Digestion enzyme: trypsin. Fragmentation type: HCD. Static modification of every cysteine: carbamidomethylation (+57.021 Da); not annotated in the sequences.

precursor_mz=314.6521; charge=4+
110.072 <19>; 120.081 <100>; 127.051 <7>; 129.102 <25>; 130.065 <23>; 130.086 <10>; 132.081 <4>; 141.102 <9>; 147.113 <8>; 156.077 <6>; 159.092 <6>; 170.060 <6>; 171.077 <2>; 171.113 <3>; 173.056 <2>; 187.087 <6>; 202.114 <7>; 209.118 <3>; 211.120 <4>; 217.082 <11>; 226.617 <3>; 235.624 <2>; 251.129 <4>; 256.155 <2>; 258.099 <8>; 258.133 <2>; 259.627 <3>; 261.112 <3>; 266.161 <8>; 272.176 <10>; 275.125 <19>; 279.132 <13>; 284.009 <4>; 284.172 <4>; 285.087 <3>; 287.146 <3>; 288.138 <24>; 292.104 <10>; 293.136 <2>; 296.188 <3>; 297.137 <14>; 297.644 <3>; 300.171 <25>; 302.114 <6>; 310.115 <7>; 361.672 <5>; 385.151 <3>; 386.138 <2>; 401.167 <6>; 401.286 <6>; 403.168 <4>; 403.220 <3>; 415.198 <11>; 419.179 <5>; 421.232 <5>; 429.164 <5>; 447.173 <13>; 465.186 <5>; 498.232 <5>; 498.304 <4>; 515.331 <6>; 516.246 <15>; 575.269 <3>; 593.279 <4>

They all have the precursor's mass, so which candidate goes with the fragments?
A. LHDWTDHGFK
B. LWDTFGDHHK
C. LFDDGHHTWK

LWDTFGDHHK, listed as B. Matched b and y fragment ions: 1 for A, 8 for B and 1 for C.

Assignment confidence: 99%
Identified fragments: 110.072 = imm. H | 120.081 = imm. F | 129.102 = y(1)-H2O | 130.086 = y(1)-NH3 | 147.113 = y(1) | 159.092 = imm. W | 173.056 = int GD | 211.120 = y(3)²⁺ | 217.082 = int DT | 259.627 = y(4)-H2O²⁺ | 266.161 = y(2)-H2O | 272.176 = a(2) | 275.125 = int HH | 284.172 = y(2) | 288.138 = y(5)-H2O²⁺ | 300.171 = b(2) | 302.114 = int WD | 310.115 = int GDH | 361.672 = y(6)-H2O²⁺ | 403.220 = y(3)-H2O | 415.198 = b(3) | 421.232 = y(3) | 447.173 = int GDHH | 498.232 = b(4)-H2O | 516.246 = b(4) | 575.269 = y(5)-H2O | 593.279 = y(5)